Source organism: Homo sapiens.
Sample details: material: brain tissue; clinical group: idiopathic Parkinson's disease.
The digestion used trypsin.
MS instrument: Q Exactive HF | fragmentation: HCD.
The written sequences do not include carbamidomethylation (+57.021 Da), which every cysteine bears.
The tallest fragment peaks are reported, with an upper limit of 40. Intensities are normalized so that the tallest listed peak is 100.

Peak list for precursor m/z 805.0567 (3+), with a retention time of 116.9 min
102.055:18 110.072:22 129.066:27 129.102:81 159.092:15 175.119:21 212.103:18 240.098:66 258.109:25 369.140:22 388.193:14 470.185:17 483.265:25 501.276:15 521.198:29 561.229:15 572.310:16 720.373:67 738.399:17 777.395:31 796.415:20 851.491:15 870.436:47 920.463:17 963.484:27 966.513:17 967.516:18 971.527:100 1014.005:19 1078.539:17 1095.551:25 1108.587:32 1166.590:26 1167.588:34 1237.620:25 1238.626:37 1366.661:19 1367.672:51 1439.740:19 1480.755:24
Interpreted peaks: 102.055 a1; 110.072 immonium H; 159.092 immonium W; 175.119 y1; 212.103 internal NP; 240.098 b2-H2O; 258.109 b2; 369.140 b3-H2O; 470.185 b4-H2O; 501.276 y5-H2O; 720.373 y14(2+); 777.395 y15(2+); 870.436 y16(2+); 963.484 y18(2+); 971.527 y10; 1014.005 y19(2+); 1078.539 y20(2+); 1108.587 y11; 1238.626 y12-NH3; 1439.740 y14
Sequence: EQETSVWNPSFHPVAQGSLGSR
How sure: good
Modified residues: none
Intensity explained: 55%
Protein match: Isoform 3 of Microtubule-associated protein 4 (MAP4, P27816-3)
Organism: Homo sapiens
Stretches of unproven order: E1-Q2, S5-V6, P9-F11, P13-S21